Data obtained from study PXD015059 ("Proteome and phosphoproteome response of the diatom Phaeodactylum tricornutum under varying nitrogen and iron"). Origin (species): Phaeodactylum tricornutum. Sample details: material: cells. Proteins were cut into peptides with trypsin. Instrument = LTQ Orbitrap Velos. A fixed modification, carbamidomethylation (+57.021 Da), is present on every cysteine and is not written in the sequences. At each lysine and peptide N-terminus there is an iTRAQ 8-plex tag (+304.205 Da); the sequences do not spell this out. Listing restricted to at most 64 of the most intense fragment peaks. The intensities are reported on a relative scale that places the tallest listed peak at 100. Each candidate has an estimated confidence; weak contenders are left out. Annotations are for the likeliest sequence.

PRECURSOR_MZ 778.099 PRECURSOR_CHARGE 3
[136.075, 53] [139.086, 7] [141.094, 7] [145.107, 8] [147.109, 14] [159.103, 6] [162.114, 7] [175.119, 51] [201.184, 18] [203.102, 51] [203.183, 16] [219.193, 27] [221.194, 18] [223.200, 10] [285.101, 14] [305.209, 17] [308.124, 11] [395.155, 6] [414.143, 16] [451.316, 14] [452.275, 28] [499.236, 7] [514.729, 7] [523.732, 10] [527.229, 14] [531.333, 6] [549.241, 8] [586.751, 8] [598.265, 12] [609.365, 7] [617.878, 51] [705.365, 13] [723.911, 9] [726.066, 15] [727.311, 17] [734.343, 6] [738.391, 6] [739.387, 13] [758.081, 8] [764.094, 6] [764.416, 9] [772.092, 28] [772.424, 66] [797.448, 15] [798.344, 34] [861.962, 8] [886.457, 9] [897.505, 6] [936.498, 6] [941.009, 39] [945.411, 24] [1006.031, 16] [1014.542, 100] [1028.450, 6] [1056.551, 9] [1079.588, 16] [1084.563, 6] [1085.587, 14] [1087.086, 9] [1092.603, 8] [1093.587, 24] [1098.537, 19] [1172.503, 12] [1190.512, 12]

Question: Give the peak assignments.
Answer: 175.119 y1 +R | 531.333 y4 +ISR | 617.878 y8^2+ | 723.911 y10^2+ +PD | 797.448 y11^2+ +F | 861.962 y12^2+ +E | 897.505 y13^2+ +A | 941.009 y14^2+ +S | 452.275 b1 +F | 739.387 b4 +SAE | 886.457 b5 +F | 1098.537 b7 +PD | 1079.588 b14^2+ | 609.365 y8-NH3^2+ | 772.092 precursor-H2O^3+ | 772.424 precursor-NH3^3+ | 305.209 cleaved tag

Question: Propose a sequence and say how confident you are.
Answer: FSAEFPDKAAEISRR
Probability: 99%

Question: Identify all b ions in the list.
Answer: b1, b4, b5, b7 and b14.

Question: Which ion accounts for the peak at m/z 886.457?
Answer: m/z 886.457, ion b5, the first 5 residues (FSAEF), charge 1+.